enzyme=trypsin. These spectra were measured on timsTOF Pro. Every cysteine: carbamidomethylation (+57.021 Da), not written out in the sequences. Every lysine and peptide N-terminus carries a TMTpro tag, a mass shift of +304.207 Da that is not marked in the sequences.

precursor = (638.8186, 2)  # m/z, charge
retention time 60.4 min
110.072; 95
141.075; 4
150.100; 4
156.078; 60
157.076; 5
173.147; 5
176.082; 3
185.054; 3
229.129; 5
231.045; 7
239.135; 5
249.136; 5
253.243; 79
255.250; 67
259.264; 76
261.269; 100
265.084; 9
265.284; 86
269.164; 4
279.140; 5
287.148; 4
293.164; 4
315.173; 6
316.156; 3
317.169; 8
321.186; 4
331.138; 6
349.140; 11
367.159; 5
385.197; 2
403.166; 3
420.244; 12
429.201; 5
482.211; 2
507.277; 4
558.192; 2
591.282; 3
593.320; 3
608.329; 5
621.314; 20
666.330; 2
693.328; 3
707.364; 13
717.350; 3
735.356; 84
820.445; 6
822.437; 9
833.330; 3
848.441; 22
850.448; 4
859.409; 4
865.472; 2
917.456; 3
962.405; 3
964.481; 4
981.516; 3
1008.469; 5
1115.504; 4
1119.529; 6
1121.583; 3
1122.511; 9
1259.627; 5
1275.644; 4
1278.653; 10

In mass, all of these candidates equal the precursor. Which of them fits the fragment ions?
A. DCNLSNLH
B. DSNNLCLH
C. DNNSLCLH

Best fit: B

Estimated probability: 99%
Peaks accounted for: 156.078 -> y1+, 269.164 -> y2+, 429.201 -> y7++, 420.244 -> b1+, 507.277 -> b2+, 621.314 -> b3+, 735.356 -> b4+, 848.441 -> b5+, 1008.469 -> b6+, 717.350 -> b4-H2O+, 593.320 -> a3+, 707.364 -> a4+, 820.445 -> a5+, 110.072 -> immonium H